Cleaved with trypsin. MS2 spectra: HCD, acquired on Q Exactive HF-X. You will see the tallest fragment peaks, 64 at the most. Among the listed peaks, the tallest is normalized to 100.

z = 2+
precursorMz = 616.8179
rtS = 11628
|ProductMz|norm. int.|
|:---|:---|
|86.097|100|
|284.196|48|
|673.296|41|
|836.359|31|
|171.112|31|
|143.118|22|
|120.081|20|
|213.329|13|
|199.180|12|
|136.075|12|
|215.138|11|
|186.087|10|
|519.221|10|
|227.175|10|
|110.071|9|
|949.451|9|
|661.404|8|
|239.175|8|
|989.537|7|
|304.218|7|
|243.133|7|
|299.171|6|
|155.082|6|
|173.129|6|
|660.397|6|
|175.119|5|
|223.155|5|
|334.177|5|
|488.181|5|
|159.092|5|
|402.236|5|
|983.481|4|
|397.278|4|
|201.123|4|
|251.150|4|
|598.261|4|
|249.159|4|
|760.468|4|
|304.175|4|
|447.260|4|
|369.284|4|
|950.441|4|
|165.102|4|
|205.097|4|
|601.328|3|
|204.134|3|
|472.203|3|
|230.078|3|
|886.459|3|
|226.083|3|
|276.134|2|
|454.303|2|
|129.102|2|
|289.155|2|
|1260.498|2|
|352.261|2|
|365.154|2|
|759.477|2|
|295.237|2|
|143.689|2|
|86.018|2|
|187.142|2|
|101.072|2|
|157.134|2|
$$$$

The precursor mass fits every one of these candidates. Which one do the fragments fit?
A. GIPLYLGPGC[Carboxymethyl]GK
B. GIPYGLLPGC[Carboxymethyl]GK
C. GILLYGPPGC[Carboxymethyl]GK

GILLYGPPGC[Carboxymethyl]GK (C). b and y ions matched to peaks: 4 for A, 5 for B and 8 for C.

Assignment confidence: strong
Interpreted peaks:
86.097 → imm L/I
129.102 → y1-H2O
136.075 → imm Y
143.118 → a2
155.082 → int(GP)
171.112 → b2
199.180 → int(IL-CO)
204.134 → y2
227.175 → int(IL)
284.196 → b3
334.177 → int(LYG)
369.284 → a4
397.278 → b4
447.260 → int(LLYG)
519.221 → y5
673.296 → y7
836.359 → y8
949.451 → y9